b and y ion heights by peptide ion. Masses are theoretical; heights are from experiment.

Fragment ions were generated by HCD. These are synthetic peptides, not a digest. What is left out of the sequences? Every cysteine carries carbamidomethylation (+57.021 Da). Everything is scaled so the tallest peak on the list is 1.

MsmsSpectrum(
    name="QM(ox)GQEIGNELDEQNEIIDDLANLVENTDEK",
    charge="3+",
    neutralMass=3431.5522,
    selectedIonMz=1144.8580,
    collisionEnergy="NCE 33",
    peak_list=[(147.113, 0.706, "y1"), (276.155, 0.287, "y2"), (333.123, 0.336, "b3"), (606.273, 0.564, "y5"), (703.308, 0.511, "b6"), (735.316, 1.000, "y6"), (834.384, 0.861, "y7"), (947.468, 0.419, "y8"), (1003.415, 0.357, "b9"), (1061.511, 0.407, "y9"), (1132.548, 0.670, "y10"), (1475.686, 0.397, "y13"), (1588.770, 0.513, "y14")]
)

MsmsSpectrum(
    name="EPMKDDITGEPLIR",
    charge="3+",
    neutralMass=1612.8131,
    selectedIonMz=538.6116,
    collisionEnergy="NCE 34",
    peak_list=[(175.119, 0.151, "y1"), (227.103, 0.015, "b2"), (249.674, 0.281, "y4^2+"), (288.203, 0.089, "y2"), (301.136, 0.005, "b5^2+"), (393.229, 0.004, "y7^2+"), (401.287, 0.108, "y3"), (486.238, 0.003, "b4"), (498.340, 1.000, "y4"), (627.382, 0.066, "y5"), (684.404, 0.490, "y6"), (716.292, 0.014, "b6"), (785.452, 0.242, "y7"), (829.376, 0.007, "b7"), (898.536, 0.008, "y8"), (987.445, 0.004, "b9"), (1013.563, 0.004, "y9"), (1128.589, 0.008, "y10")]
)

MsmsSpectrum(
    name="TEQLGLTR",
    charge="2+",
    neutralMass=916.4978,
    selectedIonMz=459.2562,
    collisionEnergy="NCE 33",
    peak_list=[(175.119, 0.331, "y1"), (223.640, 0.005, "y4^2+"), (231.098, 0.339, "b2"), (276.167, 0.186, "y2"), (280.182, 0.005, "y5^2+"), (359.156, 0.151, "b3"), (389.251, 0.075, "y3"), (446.272, 0.964, "y4"), (472.240, 0.009, "b4"), (559.356, 0.688, "y5"), (687.415, 1.000, "y6"), (816.457, 0.093, "y7")]
)

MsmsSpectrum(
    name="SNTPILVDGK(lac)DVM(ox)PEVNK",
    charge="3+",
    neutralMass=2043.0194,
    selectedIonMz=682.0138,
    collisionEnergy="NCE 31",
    peak_list=[(147.113, 0.399, "y1"), (202.082, 0.744, "b2"), (261.156, 0.433, "y2"), (293.663, 0.154, "y5^2+"), (303.130, 0.408, "b3"), (360.224, 0.333, "y3"), (367.181, 0.240, "y6^2+"), (400.183, 0.099, "b4"), (416.715, 0.030, "y7^2+"), (474.229, 0.041, "y8^2+"), (513.267, 0.032, "b5"), (586.320, 1.000, "y5"), (660.311, 0.162, "y11^2+"), (725.419, 0.108, "b7"), (733.355, 0.293, "y6"), (766.387, 0.046, "y13^2+"), (778.387, 0.130, "b14^2+"), (832.423, 0.229, "y7"), (840.446, 0.024, "b8"), (871.456, 0.211, "y15^2+"), (947.450, 0.510, "y8"), (949.464, 0.069, "b17^2+"), (1097.584, 0.068, "b10"), (1204.588, 0.040, "y10"), (1319.615, 0.054, "y11"), (1418.683, 0.053, "y12"), (1531.767, 0.007, "y13")]
)